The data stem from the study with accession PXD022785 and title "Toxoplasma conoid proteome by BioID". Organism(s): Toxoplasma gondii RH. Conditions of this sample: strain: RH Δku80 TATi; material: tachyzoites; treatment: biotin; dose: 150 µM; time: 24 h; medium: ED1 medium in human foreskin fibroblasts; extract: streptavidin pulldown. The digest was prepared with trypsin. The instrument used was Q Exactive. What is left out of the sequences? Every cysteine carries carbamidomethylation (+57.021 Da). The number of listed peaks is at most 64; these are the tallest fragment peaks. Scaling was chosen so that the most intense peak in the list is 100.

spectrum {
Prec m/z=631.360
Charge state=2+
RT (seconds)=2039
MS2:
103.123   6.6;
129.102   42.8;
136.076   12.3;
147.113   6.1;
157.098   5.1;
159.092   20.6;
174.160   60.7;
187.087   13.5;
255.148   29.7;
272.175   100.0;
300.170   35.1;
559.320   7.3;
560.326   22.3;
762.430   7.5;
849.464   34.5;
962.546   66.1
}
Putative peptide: WIISSTQSLVK
Match confidence: fairly confident
Modifications: none
Formula: C58H96N14O17
Theoretical neutral mass: 1260.7078 Da
Explained intensity: 66%
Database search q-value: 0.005
Precursor neutral mass: 1260.705 Da
Residues the ladder does not order: W1-I2, S5-V10
Fragment assignments: {"y1-H2O": 129.102, "y1": 147.113, "imm. W": 159.092, "a2": 272.175, "b2": 300.170, "y7": 762.430, "y8": 849.464, "y9": 962.546}